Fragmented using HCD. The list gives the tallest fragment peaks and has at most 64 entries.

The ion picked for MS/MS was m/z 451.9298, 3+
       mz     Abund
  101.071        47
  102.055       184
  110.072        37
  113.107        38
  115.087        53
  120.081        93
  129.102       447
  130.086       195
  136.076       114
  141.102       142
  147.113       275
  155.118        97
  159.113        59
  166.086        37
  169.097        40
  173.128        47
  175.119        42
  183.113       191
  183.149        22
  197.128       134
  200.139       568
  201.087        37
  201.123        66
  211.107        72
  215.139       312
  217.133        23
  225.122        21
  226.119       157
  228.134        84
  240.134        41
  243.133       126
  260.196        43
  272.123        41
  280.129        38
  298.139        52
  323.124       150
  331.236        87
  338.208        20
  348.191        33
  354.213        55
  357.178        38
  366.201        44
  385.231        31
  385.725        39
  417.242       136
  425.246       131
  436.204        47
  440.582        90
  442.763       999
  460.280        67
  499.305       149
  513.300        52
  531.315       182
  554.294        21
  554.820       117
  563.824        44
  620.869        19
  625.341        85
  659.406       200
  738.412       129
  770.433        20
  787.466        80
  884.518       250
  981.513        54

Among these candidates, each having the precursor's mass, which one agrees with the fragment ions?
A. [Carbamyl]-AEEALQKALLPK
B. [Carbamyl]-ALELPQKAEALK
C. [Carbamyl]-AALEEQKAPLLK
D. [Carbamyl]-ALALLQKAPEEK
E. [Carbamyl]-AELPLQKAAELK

Answer: B, [Carbamyl]-ALELPQKAEALK.

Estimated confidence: confident
What each peak is: 147.11 is y1+ | 260.20 is y2+ | 331.24 is y3+ | 460.28 is y4+ | 531.32 is y5+ | 659.41 is y6+ | 787.47 is y7+ | 884.52 is y8+ | 442.76 is y8++ | 499.31 is y9++ | 563.82 is y10++ | 228.13 is b2+ | 357.18 is b3+ | 129.10 is y1-H2O+ | 130.09 is y1-NH3+ | 513.30 is y5-H2O+ | 770.43 is y7-NH3+ | 385.23 is y7-H2O++ | 385.73 is y7-NH3++ | 554.82 is y10-H2O++ | 200.14 is a2+ | 201.09 is int(AE) | 215.14 is int(LE-CO) | 225.12 is int(LE-H2O) | 226.12 is int(PQ) | 243.13 is int(LE) | 272.12 is int(AEA) | 354.21 is int(PQK) | 554.29 is int(PQKAE) | 101.07 is Q immonium | 102.06 is E immonium